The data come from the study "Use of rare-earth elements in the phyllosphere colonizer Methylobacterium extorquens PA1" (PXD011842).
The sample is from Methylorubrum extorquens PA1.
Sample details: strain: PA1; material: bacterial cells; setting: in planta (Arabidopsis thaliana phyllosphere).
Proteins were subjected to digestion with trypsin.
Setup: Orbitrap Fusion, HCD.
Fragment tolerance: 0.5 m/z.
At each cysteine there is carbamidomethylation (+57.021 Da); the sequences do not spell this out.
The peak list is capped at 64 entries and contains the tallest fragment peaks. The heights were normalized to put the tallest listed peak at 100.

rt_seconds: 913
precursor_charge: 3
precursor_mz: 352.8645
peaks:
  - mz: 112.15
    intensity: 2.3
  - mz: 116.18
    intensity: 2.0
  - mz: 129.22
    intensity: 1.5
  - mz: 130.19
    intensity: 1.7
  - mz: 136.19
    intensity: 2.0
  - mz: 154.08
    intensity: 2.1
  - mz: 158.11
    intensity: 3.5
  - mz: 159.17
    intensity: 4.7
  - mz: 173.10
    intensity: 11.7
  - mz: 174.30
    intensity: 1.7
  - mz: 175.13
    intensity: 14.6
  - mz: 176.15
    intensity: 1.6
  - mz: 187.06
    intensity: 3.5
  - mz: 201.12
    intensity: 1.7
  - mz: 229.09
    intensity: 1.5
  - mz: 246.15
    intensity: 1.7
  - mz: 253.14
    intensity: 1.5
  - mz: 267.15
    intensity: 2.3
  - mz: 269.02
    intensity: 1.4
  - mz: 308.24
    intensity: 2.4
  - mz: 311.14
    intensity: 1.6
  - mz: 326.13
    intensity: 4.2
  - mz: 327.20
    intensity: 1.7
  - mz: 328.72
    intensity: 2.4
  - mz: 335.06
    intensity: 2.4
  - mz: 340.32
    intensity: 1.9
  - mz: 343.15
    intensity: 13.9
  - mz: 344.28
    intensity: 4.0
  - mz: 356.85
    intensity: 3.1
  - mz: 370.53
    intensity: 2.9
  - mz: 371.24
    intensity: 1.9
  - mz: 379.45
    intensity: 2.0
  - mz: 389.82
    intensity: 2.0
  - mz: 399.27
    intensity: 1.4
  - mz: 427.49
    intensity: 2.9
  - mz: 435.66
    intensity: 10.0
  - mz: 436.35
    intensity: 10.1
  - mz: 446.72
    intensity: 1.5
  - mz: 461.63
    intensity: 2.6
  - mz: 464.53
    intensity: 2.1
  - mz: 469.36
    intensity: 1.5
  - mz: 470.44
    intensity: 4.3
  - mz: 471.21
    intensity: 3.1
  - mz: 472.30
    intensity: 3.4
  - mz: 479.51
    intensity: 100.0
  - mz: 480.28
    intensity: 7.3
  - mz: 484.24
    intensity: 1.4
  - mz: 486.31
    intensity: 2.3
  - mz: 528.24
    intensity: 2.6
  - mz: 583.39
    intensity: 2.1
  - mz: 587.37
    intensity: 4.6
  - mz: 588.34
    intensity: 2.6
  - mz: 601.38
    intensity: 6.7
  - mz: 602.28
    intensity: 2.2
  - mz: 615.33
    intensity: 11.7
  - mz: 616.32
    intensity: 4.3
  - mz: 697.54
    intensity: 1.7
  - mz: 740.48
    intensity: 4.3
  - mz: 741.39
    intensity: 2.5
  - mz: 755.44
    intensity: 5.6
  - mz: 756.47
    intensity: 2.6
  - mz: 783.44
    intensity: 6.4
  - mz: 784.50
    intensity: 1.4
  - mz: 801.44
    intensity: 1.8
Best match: VSLREEPAR
Chance of being right: 0.99
Chemical formula: C44H77N15O15 | Monoisotopic mass: 1055.5724 Da | Precursor error: -0.6 ppm | Share of listed intensity explained: 50% | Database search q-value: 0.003 | Observed mass: 1055.572 Da | Residues the ladder does not order: L3-R4, P7-A8
Marked peaks: 175.13 [y1] | 343.15 [y3] | 472.30 [y4] | 601.38 [y5] | 435.66 [y7(2+)] | 479.51 [y8(2+)] | 187.06 [b2] | 158.11 [y1-NH3] | 159.17 [a2] | 602.28 [y5 iso1]